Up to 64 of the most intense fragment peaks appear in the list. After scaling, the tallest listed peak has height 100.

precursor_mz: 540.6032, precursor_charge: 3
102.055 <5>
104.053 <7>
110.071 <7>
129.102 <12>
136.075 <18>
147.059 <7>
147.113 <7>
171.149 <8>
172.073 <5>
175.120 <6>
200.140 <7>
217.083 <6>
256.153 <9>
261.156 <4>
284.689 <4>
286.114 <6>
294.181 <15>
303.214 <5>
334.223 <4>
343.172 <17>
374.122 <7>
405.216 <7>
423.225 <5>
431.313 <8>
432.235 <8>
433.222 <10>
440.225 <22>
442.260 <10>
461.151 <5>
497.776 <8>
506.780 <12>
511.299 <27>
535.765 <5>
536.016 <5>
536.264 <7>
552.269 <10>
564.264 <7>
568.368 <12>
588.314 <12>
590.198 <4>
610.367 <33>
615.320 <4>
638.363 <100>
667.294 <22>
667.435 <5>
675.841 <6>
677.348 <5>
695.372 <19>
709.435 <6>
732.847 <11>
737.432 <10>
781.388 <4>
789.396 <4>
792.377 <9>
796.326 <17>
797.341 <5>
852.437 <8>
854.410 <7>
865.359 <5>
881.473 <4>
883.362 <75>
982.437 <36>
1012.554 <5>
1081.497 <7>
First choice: RGEPVVVSEDEEFK, probability 99%
PTMs: none
Formula: C70H110N18O26
Precursor mass error: +2.4 ppm
Source protein: acetyl-CoA C-acetyltransferase (Celly_2417, F0RHG8)
Residues: 207-220
Protein's organism: Cellulophaga lytica
What each peak is:
Imm-E 102.055
y1-H2O 129.102
y1 147.113
SE internal 217.083
y2 294.181
b3 343.172
EDE internal 374.122
y3-H2O 405.216
y3 423.225
b4 440.225
SEDE internal 461.151
y4 552.269
a6 610.367
b6 638.363
y5 667.294
a7 709.435
b7 737.432
y7-H2O 865.359
y7 883.362
y8 982.437
y9 1081.497

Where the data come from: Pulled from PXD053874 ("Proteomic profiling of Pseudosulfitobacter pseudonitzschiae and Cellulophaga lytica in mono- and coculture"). Organisms in this study: Cellulophaga lytica and Pseudosulfitobacter pseudonitzschiae. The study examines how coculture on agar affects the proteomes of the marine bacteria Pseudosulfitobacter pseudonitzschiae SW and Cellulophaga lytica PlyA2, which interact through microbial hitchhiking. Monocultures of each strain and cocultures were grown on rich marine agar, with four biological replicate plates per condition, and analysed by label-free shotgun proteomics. The sample: material: cells from agar colonies; medium: RMAR agar (1.2% agar). enzyme=trypsin. For these measurements the instrument was Orbitrap Exploris 480 and fragmentation was done by HCD.